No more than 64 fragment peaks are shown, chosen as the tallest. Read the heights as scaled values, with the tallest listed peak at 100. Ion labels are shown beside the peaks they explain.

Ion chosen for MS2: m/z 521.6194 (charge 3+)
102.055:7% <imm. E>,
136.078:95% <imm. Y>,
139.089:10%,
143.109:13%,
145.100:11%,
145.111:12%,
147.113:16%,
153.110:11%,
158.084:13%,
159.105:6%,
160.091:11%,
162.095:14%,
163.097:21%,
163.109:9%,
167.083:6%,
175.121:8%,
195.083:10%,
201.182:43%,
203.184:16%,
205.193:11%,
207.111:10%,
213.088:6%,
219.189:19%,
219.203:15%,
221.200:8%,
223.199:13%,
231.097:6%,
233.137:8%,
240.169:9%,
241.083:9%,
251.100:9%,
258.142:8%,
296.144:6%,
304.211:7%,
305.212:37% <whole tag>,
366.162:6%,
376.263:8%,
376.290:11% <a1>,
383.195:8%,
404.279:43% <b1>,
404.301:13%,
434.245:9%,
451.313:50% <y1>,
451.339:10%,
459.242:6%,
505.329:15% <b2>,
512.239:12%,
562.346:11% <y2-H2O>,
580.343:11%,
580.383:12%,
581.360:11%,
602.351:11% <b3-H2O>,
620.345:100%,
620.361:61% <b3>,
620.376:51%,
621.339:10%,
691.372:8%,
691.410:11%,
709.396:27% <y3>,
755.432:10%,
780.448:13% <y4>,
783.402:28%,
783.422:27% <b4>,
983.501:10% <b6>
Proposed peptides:
1) [+304.2054]-VTDYAEEK[+304.2054], confident
Modifications: an iTRAQ 8-plex tag on the N-terminus and an iTRAQ 8-plex tag on K8
Formula: C55[13C]14H111N15[15N]2O23
Intensity explained: 38%
Backbone bonds with an ion: 7 of 7
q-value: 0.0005
Organism: Felis catus
Order taken from the database: none

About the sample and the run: The analysed material came from Felis catus. Proteins were proteolysed with trypsin. The peptides were measured on TripleTOF 5600.